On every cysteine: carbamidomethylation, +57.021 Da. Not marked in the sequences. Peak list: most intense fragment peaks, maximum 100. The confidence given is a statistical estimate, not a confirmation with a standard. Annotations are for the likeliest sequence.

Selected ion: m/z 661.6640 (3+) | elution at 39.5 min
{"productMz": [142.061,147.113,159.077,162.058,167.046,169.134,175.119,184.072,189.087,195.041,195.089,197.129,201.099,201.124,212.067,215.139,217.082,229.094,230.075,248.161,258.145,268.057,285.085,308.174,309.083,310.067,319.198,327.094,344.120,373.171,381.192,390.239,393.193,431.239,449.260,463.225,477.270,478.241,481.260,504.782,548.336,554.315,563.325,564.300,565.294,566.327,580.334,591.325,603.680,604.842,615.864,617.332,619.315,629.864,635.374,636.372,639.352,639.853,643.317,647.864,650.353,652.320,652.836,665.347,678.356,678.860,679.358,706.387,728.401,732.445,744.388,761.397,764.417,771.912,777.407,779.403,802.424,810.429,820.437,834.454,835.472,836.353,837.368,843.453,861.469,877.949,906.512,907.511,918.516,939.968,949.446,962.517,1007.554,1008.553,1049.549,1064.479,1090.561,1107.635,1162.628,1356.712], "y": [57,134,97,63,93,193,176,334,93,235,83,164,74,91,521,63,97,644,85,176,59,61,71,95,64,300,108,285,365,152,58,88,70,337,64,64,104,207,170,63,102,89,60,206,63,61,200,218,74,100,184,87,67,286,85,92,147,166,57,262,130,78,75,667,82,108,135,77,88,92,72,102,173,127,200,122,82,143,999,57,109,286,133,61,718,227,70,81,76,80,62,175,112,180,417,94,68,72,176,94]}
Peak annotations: {"y1": 147.113, "internal SA": 159.077, "internal PV-28": 169.134, "internal ST": 189.087, "internal GH": 195.089, "internal PV": 197.129, "a2": 201.099, "internal LS": 201.124, "b2-17": 212.067, "b2": 229.094, "y2": 248.161, "internal GHL": 308.174, "y3": 319.198, "b3-17": 327.094, "b3": 344.120, "internal SVGH": 381.192, "y4": 390.239, "y9^2": 431.239, "y5": 477.270, "internal PSVGH": 478.241, "y6": 564.300, "internal PSVGHL": 591.325, "y13^2": 650.353, "y7": 665.347, "y14^2": 678.860, "y14^2 isotope": 679.358, "y15^2": 728.401, "y8": 764.417, "y16^2": 771.912, "y17^2": 820.437, "y9-18": 843.453, "y9": 861.469, "y18^2": 877.949, "y10": 962.517, "y11": 1049.549, "y12": 1162.628, "y14": 1356.712}
Interpretation: NNDPSVGHLSTPVTSSAATK (99%)
Modifications: none
Calculated mass: 1981.9705 Da
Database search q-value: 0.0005
Species: Ectocarpus siliculosus

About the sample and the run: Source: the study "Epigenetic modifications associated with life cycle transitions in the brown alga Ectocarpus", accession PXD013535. This one is from Ectocarpus siliculosus. Sample details: strain: Ec32; material: histones from isolated nuclei; extract: acid-extracted histones, SDS-PAGE gel band, protease digest. The protease used was trypsin. Setup: Q Exactive HF-X, HCD.